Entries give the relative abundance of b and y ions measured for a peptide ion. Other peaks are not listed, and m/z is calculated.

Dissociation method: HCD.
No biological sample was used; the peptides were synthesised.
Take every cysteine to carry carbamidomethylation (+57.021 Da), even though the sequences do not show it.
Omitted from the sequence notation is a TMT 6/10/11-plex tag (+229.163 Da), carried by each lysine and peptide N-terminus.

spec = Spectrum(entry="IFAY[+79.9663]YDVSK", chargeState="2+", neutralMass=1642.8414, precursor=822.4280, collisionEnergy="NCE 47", data=[(1083.496, 2, "y(6)"), (1082.480, 7, "b(6)"), (967.453, 2, "b(5)"), (840.466, 4, "y(5)"), (804.389, 7, "b(4)"), (677.403, 9, "y(4)"), (562.376, 29, "y(3)"), (561.360, 40, "b(3)"), (490.323, 60, "b(2)"), (463.308, 33, "y(2)"), (376.276, 38, "y(1)"), (343.254, 100, "b(1)")])

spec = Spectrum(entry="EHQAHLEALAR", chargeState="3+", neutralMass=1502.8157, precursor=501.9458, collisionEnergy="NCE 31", data=[(1008.559, 4, "y(9)"), (880.500, 15, "y(8)"), (832.426, 6, "b(5)"), (809.463, 36, "y(7)"), (695.367, 74, "b(4)"), (672.404, 100, "y(6)"), (665.359, 7, "b(10) 2+"), (629.841, 8, "b(9) 2+"), (624.330, 36, "b(3)"), (573.312, 28, "y(10) 2+"), (559.320, 74, "y(5)"), (537.780, 20, "b(7) 2+"), (504.783, 3, "y(9) 2+"), (473.259, 12, "b(6) 2+"), (440.754, 9, "y(8) 2+"), (430.277, 24, "y(4)"), (416.717, 48, "b(5) 2+"), (405.235, 36, "y(7) 2+"), (359.213, 9, "b(1)"), (348.187, 17, "b(4) 2+"), (312.669, 28, "b(3) 2+"), (248.639, 4, "b(2) 2+"), (246.156, 3, "y(2)"), (175.119, 20, "y(1)")])

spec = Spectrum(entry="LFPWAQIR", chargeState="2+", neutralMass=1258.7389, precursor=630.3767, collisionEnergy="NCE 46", data=[(972.550, 1, "b(6)"), (917.499, 12, "y(7)"), (844.492, 8, "b(5)"), (773.455, 17, "b(4)"), (770.431, 26, "y(6)"), (673.378, 9, "y(5)"), (587.375, 8, "b(3)"), (490.323, 100, "b(2)"), (487.299, 11, "y(4)"), (416.262, 6, "y(3)"), (343.254, 89, "b(1)"), (288.203, 10, "y(2)"), (175.119, 60, "y(1)")])

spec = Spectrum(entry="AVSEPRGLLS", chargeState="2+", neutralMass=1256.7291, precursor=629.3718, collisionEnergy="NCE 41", data=[(1039.610, 4, "b(8)"), (957.536, 10, "y(9)"), (858.468, 14, "y(8)"), (771.436, 5, "y(7)"), (713.403, 4, "b(5)"), (642.393, 100, "y(6)"), (616.350, 90, "b(4)"), (576.851, 6, "b(9) 2+"), (545.341, 2, "y(5)"), (487.308, 30, "b(3)"), (463.766, 6, "b(7) 2+"), (435.256, 12, "b(6) 2+"), (400.276, 24, "b(2)"), (301.207, 33, "b(1)"), (219.134, 5, "y(2)")])

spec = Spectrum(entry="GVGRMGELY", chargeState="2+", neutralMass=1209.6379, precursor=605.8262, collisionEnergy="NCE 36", data=[(924.461, 10, "y(8)"), (916.487, 13, "b(7)"), (825.392, 13, "y(7)"), (515.289, 20, "b(8) 2+"), (458.747, 100, "b(7) 2+"), (443.282, 11, "b(3)"), (394.226, 7, "b(6) 2+"), (386.260, 17, "b(2)"), (300.195, 19, "b(4) 2+"), (295.165, 24, "y(2)"), (287.192, 11, "b(1)"), (182.081, 32, "y(1)")])

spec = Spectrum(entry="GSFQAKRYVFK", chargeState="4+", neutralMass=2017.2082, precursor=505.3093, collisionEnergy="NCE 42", data=[(785.476, 23, "y(4)"), (749.469, 2, "y(8) 2+"), (720.388, 9, "b(5)"), (685.440, 2, "y(7) 2+"), (649.351, 24, "b(4)"), (578.015, 6, "y(10) 3+"), (549.005, 5, "y(9) 3+"), (539.326, 44, "b(6) 2+"), (523.344, 100, "y(2)"), (521.292, 52, "b(3)"), (499.982, 5, "y(8) 3+"), (499.298, 3, "b(9) 3+"), (471.292, 4, "y(5) 2+"), (466.275, 5, "b(8) 3+"), (411.920, 19, "b(7) 3+"), (376.276, 84, "y(1)"), (374.224, 59, "b(2)"), (287.192, 11, "b(1)"), (262.176, 2, "y(2) 2+")])

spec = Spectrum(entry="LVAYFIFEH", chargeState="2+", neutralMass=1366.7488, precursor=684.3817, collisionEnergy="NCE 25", data=[(1212.687, 51, "b(8)"), (1083.644, 28, "b(7)"), (936.576, 46, "b(6)"), (823.492, 31, "b(5)"), (676.423, 11, "b(4)"), (545.272, 6, "y(4)"), (513.360, 7, "b(3)"), (442.323, 5, "b(2)"), (432.188, 28, "y(3)"), (343.254, 7, "b(1)"), (285.119, 35, "y(2)"), (156.077, 100, "y(1)")])

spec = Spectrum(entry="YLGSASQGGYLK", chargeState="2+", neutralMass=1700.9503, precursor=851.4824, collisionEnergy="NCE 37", data=[(1326.689, 12, "b(11)"), (1309.731, 22, "y(11)"), (1213.605, 21, "b(10)"), (1196.647, 33, "y(10)"), (1139.626, 10, "y(9)"), (1052.594, 13, "y(8)"), (1050.542, 24, "b(9)"), (993.520, 8, "b(8)"), (981.557, 28, "y(7)"), (936.499, 16, "b(7)"), (894.525, 14, "y(6)"), (808.440, 21, "b(6)"), (766.466, 46, "y(5)"), (721.408, 28, "b(5)"), (709.445, 20, "y(4)"), (652.423, 14, "y(3)"), (650.371, 38, "b(4)"), (563.339, 30, "b(3)"), (506.318, 43, "b(2)"), (489.360, 34, "y(2)"), (393.234, 100, "b(1)"), (376.276, 87, "y(1)")])

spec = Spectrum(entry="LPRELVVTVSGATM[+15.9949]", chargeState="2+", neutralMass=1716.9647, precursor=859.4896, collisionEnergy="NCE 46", data=[(1137.719, 8, "b(8)"), (1036.672, 6, "b(7)"), (937.603, 15, "b(6)"), (838.535, 8, "b(5)"), (725.451, 9, "b(4)"), (690.924, 8, "b(11) 2+"), (662.414, 10, "b(10) 2+"), (618.898, 8, "b(9) 2+"), (596.408, 8, "b(3)"), (569.363, 37, "b(8) 2+"), (518.839, 27, "b(7) 2+"), (343.254, 59, "b(1)"), (267.101, 49, "y(2)"), (166.053, 100, "y(1)")])

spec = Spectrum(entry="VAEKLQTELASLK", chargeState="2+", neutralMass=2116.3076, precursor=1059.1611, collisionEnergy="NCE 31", data=[(1742.046, 25, "b(12)"), (1628.962, 12, "b(11)"), (1541.930, 25, "b(10)"), (1470.893, 12, "b(9)"), (1357.809, 25, "b(8)"), (1127.719, 25, "b(6)"), (1118.662, 38, "y(8)"), (999.660, 25, "b(5)"), (990.603, 25, "y(7)"), (895.045, 62, "y(12) 2+"), (889.556, 12, "y(6)"), (886.576, 38, "b(4)"), (814.985, 12, "b(11) 2+"), (795.006, 38, "y(10) 2+"), (771.469, 12, "b(10) 2+"), (760.513, 38, "y(5)"), (647.429, 25, "y(4)"), (576.392, 50, "y(3)"), (529.318, 25, "b(3)"), (489.360, 25, "y(2)"), (400.276, 12, "b(2)"), (376.276, 100, "y(1)"), (329.239, 25, "b(1)")])